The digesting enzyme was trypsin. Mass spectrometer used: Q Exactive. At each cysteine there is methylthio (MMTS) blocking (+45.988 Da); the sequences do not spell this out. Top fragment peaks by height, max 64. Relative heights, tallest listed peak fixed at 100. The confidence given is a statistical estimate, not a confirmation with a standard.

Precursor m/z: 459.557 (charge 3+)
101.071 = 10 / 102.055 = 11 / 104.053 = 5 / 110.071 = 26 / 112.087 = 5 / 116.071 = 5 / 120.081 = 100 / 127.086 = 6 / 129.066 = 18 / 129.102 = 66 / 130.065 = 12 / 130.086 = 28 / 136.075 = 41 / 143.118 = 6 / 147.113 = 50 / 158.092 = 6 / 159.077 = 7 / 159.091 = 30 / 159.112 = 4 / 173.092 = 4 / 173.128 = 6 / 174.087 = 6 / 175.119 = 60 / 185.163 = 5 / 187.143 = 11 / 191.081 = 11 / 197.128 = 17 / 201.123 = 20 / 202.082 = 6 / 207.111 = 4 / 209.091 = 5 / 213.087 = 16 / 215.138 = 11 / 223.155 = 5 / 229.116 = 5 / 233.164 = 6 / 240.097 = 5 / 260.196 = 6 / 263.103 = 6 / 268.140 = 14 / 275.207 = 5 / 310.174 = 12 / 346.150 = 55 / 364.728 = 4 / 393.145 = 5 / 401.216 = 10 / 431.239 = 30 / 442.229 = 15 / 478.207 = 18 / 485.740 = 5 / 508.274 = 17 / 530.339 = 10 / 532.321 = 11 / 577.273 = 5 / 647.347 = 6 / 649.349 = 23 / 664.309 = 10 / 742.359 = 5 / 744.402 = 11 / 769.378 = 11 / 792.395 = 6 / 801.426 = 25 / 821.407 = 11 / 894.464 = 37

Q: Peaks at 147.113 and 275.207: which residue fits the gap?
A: Delta = 128.094; match: lysine (K) (residue mass 128.095).

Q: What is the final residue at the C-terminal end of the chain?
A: K (lysine).

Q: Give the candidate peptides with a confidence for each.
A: NSSTWGPDAWKK
Confidence: confident, 99%

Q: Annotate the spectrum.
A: 129.102 -> y1-H2O; 147.113 -> y1; 159.091 -> W immonium; 130.086 -> y1-NH3; 801.426 -> y7; 532.321 -> y4; 744.402 -> y6; 401.216 -> y7^2; 647.347 -> y5; 202.082 -> b2; 174.087 -> a2; 485.740 -> y8-NH3^2; 275.207 -> y2

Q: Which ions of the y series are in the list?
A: y1, y2, y4, y5, y6 and y7.

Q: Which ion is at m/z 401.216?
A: That peak, m/z 401.216, is y7^2: the last 7 residues (GPDAWKK), charge 2+.

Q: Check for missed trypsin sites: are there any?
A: Missed cleavages: 1; C-terminal to K11.